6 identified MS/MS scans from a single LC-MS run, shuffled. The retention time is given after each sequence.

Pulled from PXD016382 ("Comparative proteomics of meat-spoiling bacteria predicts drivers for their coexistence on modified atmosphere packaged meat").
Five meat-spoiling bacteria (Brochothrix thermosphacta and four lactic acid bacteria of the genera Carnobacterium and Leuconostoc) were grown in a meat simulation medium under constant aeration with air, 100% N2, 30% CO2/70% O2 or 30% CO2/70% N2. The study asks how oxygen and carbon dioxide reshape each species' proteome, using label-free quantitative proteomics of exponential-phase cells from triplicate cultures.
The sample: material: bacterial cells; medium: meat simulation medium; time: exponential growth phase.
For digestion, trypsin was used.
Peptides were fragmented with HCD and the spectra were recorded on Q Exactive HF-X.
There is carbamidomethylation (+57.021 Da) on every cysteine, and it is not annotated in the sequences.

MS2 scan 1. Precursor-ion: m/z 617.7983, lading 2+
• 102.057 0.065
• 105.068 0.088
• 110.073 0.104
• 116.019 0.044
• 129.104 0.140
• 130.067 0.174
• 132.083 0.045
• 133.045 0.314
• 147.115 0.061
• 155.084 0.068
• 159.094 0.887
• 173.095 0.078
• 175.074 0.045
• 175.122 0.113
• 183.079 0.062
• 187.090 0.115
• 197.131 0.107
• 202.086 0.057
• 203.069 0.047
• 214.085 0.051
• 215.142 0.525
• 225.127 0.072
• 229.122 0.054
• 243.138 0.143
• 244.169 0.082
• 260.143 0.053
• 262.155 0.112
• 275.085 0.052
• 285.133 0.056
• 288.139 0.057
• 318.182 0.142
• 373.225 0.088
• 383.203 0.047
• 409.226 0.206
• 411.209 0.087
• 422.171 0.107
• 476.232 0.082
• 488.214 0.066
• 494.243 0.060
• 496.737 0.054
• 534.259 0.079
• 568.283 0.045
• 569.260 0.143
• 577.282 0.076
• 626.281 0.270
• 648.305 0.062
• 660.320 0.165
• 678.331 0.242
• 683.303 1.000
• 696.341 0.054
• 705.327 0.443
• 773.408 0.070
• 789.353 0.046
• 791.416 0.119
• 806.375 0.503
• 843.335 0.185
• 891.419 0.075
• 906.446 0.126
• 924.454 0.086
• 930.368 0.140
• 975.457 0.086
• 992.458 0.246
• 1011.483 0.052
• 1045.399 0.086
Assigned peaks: 102.06 (a1), 129.10 (y1-H2O), 147.12 (y1), 159.09 (immonium W), 202.09 (NS internal), 215.14 (a2), 225.13 (b2-H2O), 243.14 (b2), 260.14 (WT-CO internal), 288.14 (WT internal), 318.18 (y3), 411.21 (b3-H2O), 496.74 (y9++), 534.26 (y5), 648.31 (y6), 705.33 (y7), 789.35 (y8-NH3), 806.38 (y8), 992.46 (y9)
Top hit: ELWTGNSEGNK [99%]
Probable co-eluting peptide: EAGVHTTIDSCGGCFSR, charge 3, m/z 618.61; its peaks: 175.12 (y1), 262.16 (y2), 409.23 (y3), 494.24 (b5), 569.26 (y4), 626.28 (y5), 683.30 (y6), 696.34 (b7), 843.34 (y7), 924.45 (b9), 930.37 (y8), 1011.48 (b10), 1045.40 (y9)
Recorded at 35.1 min

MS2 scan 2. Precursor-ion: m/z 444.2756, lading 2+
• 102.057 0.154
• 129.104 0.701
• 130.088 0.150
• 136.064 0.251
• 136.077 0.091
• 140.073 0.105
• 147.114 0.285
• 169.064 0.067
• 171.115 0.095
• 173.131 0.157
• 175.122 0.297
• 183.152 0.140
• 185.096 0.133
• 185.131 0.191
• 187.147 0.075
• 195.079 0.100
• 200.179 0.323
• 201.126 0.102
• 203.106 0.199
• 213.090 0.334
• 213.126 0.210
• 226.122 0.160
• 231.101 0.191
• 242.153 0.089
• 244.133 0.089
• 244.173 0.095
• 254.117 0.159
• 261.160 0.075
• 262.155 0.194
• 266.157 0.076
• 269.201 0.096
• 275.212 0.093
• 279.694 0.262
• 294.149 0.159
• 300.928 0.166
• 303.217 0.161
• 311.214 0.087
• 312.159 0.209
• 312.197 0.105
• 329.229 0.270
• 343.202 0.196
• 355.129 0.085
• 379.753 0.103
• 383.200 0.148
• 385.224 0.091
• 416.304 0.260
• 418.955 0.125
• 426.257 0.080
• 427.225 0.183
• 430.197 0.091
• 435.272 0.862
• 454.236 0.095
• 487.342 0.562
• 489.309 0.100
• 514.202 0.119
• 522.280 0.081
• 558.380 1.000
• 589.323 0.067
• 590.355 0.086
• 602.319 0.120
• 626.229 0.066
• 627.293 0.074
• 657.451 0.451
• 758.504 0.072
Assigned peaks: 102.06 (a1), 171.12 (VA internal), 173.13 (TV-CO internal), 175.12 (y1), 185.13 (AL internal), 201.13 (TV internal), 203.11 (a2), 213.09 (b2-H2O), 231.10 (b2), 242.15 (VAA internal), 244.17 (y4++), 279.69 (y5++), 303.22 (y2), 312.16 (b3-H2O), 329.23 (y6++), 343.20 (TVAA internal), 379.75 (y7++), 383.20 (b4-H2O), 416.30 (y3), 435.27 (parent-H2O++), 454.24 (b5-H2O), 487.34 (y4), 558.38 (y5), 657.45 (y6), 758.50 (y7)
Top hit: ETVAALKR [99%]
Recorded at 26.7 min

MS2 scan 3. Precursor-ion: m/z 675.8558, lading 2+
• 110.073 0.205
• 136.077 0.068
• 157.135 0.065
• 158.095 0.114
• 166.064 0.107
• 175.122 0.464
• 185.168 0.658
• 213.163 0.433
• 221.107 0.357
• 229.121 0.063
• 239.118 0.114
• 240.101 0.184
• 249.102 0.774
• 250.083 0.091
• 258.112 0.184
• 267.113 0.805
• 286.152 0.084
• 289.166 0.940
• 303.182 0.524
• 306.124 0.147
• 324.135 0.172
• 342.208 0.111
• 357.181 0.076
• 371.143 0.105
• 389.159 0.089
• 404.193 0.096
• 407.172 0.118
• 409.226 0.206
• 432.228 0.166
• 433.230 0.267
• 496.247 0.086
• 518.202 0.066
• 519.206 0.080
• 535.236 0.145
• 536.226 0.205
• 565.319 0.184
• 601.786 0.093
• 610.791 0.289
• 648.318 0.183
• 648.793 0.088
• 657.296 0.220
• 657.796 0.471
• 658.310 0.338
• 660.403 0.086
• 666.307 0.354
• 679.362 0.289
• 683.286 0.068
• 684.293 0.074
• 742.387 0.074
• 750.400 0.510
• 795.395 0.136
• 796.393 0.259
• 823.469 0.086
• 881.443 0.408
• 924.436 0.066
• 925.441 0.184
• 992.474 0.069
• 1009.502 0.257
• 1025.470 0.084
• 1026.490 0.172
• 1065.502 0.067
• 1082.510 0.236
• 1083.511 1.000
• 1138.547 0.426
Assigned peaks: 136.08 (immonium Y), 158.10 (y1-NH3), 175.12 (y1), 185.17 (a2), 213.16 (b2), 342.21 (b3), 357.18 (VEQ internal), 409.23 (y3), 565.32 (y5), 679.36 (y6), 750.40 (y7), 881.44 (y8), 992.47 (y9-NH3), 1009.50 (y9), 1138.55 (y10)
Top hit: IVEQMANGVYAR [99%]
Recorded at 38.9 min

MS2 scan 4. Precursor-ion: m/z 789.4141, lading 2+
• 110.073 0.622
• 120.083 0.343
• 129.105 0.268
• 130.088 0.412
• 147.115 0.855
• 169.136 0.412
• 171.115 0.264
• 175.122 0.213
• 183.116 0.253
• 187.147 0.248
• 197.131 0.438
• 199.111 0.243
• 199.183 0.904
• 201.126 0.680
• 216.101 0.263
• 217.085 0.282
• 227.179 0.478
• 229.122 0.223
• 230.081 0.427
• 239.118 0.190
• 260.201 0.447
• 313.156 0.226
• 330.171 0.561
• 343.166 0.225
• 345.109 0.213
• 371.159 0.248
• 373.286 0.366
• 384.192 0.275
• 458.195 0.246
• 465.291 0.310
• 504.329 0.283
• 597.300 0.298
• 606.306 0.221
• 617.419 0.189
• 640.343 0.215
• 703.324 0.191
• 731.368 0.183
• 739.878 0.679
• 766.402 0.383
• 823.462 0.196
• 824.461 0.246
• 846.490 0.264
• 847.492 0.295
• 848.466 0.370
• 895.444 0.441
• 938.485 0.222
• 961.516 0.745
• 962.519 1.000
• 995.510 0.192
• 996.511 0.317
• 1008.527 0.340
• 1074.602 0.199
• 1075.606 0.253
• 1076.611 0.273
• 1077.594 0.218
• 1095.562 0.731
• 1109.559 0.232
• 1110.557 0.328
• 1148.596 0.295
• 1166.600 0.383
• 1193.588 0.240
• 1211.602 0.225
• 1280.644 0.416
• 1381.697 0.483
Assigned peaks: 169.14 (a2), 175.12 (y1), 197.13 (b2), 313.16 (PTN internal), 330.17 (SLE internal), 384.19 (PTNA internal), 731.37 (y12-NH3++), 739.88 (y12++), 766.40 (y5), 895.44 (y6), 1008.53 (y7), 1095.56 (y8), 1148.60 (y9-H2O), 1166.60 (y9), 1280.64 (y10), 1381.70 (y11)
Top hit: VPTNASLEYWLER [99%]
Recorded at 56.4 min

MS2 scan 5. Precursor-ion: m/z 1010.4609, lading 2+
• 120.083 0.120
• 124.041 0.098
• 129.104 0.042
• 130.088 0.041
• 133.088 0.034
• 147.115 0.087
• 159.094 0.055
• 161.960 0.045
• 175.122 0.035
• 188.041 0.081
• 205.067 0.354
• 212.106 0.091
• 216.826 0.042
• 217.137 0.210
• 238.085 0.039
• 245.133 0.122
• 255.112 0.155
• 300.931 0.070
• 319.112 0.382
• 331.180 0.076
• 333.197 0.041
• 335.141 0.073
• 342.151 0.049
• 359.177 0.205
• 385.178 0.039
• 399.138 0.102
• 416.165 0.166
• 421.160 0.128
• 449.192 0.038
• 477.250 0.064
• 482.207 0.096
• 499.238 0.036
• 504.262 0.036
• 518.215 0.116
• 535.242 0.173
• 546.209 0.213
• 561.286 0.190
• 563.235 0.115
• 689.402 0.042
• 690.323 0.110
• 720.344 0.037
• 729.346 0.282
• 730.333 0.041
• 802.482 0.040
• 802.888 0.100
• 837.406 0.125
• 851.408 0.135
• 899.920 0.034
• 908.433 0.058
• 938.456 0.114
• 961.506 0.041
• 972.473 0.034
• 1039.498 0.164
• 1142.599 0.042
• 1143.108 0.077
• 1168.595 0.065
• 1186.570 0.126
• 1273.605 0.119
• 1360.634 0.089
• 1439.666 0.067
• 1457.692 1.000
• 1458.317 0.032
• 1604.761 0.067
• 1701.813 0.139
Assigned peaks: 120.08 (immonium F), 129.10 (y1-H2O), 130.09 (y1-NH3), 147.12 (y1), 159.09 (immonium W), 205.07 (b2), 212.11 (NP internal), 217.14 (PF-CO internal), 245.13 (PF internal), 255.11 (b3-CH4SO), 319.11 (b3), 333.20 (y2), 359.18 (NPF internal), 399.14 (b4-NH3), 416.17 (b4), 499.24 (b5-CH4SO), 504.26 (y4), 535.24 (a5), 546.21 (b5-NH3), 561.29 (y5), 563.24 (b5), 690.32 (y6), 720.34 (y13-H2O++), 729.35 (y13++), 802.89 (y14++), 837.41 (y7), 851.41 (y15++), 899.92 (y16-NH3++), 908.43 (y16++), 938.46 (y8), 1039.50 (y9), 1186.57 (y10), 1273.61 (y11), 1360.63 (y12), 1439.67 (y13-H2O), 1457.69 (y13), 1604.76 (y14), 1701.81 (y15)
Top hit: GM[+15.9949]NPFPSSFTTFEGGNWK [99%]
Recorded at 56.4 min

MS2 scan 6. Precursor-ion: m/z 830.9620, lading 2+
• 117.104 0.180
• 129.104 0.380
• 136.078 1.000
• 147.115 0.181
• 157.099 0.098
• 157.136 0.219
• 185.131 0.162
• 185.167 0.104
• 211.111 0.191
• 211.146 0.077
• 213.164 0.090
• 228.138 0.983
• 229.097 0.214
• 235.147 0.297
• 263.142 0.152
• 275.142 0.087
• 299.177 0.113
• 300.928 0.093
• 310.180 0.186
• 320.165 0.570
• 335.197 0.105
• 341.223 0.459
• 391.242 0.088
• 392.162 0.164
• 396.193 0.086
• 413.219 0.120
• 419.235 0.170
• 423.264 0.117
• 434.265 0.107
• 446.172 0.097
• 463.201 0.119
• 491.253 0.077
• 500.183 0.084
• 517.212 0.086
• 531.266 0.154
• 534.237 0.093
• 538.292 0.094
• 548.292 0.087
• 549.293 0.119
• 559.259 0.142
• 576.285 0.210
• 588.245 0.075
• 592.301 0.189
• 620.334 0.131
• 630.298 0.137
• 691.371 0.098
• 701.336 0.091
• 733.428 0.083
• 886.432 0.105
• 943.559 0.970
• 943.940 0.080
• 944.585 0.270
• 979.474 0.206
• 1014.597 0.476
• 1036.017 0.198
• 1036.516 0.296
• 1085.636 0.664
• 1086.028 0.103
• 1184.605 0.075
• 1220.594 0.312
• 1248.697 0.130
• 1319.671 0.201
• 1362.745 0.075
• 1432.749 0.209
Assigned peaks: 129.10 (y1-H2O), 136.08 (immonium Y), 147.12 (y1), 157.14 (a2), 185.13 (b2), 299.18 (b3), 335.20 (y3), 392.16 (NNY internal), 396.19 (b4-NH3), 413.22 (b4), 434.27 (y4), 463.20 (NNYA internal), 548.29 (a5), 549.29 (y5), 559.26 (b5-NH3), 576.29 (b5), 620.33 (y6), 630.30 (b6-NH3), 701.34 (b7-NH3), 943.56 (y9), 1014.60 (y10), 1085.64 (y11), 1248.70 (y12), 1362.75 (y13)
Top hit: AINNYAAPLLADVSTK [99%]
Recorded at 55.1 min